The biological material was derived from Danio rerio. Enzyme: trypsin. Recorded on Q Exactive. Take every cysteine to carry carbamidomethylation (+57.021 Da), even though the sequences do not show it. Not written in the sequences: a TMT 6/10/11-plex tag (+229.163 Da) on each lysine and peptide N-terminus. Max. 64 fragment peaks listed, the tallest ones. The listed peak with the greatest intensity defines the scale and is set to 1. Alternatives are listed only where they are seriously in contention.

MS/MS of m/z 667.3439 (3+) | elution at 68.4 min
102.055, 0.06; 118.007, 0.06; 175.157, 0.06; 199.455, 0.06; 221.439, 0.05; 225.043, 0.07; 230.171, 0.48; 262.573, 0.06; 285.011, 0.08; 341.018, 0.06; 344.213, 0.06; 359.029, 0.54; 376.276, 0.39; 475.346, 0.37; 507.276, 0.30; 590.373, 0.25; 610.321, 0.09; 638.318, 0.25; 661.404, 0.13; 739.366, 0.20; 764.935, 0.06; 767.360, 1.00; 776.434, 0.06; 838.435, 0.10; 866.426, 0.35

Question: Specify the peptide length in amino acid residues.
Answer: The peptide is 14 residues long.

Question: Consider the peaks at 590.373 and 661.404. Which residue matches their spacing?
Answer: Peak-to-peak difference 71.031; matches alanine (A), residue mass 71.037.

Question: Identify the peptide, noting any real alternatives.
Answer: GGYMEVINMDADVK
Match confidence: 0.99

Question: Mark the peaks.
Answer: 102.055 -> imm(E); 230.171 -> cleaved tag; 344.213 -> b2; 376.276 -> y1; 475.346 -> y2; 507.276 -> b3; 590.373 -> y3; 610.321 -> a4; 638.318 -> b4; 661.404 -> y4; 739.366 -> a5; 767.360 -> b5; 776.434 -> y5; 838.435 -> a6; 866.426 -> b6